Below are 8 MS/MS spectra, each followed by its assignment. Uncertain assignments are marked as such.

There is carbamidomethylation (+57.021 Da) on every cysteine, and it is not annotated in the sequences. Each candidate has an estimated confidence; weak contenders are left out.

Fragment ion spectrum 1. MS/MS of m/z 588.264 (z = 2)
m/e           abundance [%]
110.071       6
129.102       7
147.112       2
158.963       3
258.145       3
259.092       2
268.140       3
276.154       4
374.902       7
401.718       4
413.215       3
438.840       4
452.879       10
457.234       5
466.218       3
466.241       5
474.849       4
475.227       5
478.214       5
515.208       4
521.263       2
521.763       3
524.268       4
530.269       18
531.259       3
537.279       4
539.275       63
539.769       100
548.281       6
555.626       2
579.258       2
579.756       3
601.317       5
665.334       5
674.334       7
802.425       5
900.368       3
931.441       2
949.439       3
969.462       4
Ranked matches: unknown
Observed mass: 1174.513 Da

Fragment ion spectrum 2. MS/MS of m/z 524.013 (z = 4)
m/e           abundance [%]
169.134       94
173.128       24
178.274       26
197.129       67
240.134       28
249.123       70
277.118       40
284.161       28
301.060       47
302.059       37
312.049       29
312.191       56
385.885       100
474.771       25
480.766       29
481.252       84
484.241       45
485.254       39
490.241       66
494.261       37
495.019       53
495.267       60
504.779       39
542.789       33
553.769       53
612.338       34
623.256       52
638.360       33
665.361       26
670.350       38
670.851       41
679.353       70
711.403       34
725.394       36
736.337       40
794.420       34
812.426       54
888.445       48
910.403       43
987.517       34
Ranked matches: no reliable match
Observed mass: 2092.023 Da

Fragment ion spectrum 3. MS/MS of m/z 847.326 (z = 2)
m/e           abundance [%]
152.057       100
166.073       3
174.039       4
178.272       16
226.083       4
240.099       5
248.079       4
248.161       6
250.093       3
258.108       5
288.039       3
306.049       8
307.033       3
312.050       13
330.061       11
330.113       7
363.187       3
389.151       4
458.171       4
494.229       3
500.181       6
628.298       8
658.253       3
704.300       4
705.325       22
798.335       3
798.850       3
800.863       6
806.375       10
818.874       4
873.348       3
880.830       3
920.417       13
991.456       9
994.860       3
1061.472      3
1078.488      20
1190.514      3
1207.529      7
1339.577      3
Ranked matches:
#1 STS[+79.9663]MESANTPNMDTK [medium]
#2 S[+79.9663]TSMESANTPNMDTK [very low]
#3 ST[+79.9663]SMESANTPNMDTK [very low]
Positional isomers that this scan does not fully resolve.
Observed mass: 1692.637 Da
Labelled peaks, taking the likeliest candidate: y2 248.161, y3 363.187, y4 494.229, y6 705.325, y7 806.375, y8 920.417, y9 991.456, y10 1078.488, y11 1207.529, y11-NH3 1190.514, y13-H3PO4 2+ 704.300, b3-H3PO4 258.108, b4-H3PO4 389.151, p-H3PO4 2+ 798.335, PNMD internal 458.171, p-H3PO4 2+ 13C 798.850

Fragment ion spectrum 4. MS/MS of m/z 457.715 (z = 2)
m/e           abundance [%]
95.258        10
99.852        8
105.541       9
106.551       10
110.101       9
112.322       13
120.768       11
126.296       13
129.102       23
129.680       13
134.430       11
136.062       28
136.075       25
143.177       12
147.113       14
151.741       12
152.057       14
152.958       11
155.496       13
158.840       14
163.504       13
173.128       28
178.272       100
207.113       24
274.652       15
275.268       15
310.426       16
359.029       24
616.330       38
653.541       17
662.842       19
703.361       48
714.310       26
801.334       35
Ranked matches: unknown
Observed mass: 913.415 Da

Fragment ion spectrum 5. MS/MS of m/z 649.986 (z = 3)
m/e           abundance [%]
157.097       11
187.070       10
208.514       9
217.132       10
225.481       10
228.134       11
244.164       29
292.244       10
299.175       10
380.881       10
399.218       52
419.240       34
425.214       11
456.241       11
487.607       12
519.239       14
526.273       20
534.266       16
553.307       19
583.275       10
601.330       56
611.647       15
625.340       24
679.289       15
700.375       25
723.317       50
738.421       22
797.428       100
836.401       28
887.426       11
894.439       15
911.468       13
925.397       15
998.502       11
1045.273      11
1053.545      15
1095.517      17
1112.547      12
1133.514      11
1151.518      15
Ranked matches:
#1 RAQS[+79.9663]TVLNSNPFYSRK [medium]
#2 RAQST[+79.9663]VLNSNPFYSRK [very low]
Positional isomers that this scan does not fully resolve.
Observed mass: 1946.936 Da
Labelled peaks, taking the likeliest candidate: y4 553.307, y5 700.375, y6 797.428, y6 2+ 399.218, y7 911.468, y7 2+ 456.241, y8 998.502, y9 1112.547, b6 723.317, b7 836.401, b9 2+ 519.239, b10 1151.518, y7-NH3 894.439, y9-NH3 1095.517, b5-H3PO4 526.273, b6-H3PO4 625.340, b7-H3PO4 738.421, b10-H3PO4 1053.545, b10-H2O 1133.514, LN internal 228.134

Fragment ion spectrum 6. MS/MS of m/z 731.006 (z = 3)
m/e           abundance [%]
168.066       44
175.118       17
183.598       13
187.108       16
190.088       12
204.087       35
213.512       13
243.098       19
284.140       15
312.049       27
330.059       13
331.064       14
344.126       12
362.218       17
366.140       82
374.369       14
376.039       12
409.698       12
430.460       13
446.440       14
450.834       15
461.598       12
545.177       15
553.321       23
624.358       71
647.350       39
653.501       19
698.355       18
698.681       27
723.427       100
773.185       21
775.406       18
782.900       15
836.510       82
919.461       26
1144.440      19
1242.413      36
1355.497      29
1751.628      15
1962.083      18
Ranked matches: no confident match
Observed mass: 2189.996 Da

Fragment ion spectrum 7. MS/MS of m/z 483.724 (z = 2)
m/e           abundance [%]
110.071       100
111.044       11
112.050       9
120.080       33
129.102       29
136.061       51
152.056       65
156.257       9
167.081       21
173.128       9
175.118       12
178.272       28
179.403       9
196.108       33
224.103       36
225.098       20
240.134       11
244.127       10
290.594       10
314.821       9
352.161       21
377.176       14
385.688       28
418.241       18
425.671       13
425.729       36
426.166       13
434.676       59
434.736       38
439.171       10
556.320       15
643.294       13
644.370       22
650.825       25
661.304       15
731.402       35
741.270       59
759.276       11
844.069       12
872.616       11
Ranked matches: no reliable match
Observed mass: 965.433 Da

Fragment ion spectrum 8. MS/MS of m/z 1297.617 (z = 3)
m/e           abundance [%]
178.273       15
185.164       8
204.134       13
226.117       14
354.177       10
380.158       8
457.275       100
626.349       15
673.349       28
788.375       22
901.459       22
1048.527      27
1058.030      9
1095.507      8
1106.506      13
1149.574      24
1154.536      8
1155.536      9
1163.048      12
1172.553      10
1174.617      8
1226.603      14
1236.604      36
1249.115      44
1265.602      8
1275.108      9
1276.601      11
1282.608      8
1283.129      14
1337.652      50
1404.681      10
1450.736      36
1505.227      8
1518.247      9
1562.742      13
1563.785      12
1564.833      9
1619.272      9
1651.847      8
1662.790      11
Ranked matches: no confident match
Observed mass: 3889.829 Da

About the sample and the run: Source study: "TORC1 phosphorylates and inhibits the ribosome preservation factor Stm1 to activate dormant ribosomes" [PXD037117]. The study's record names Saccharomyces cerevisiae and Homo sapiens. The study asks how TORC1 controls dormant ribosomes held by the preservation factor Stm1 under rapamycin or nitrogen starvation, and whether TORC1 phosphorylates Stm1 on re-feeding; the mammalian ortholog SERBP1 is also studied. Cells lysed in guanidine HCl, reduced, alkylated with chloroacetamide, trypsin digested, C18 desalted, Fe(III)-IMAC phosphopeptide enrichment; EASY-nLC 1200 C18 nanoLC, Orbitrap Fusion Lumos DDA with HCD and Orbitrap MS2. Measurements were performed with Orbitrap Fusion Lumos as the instrument.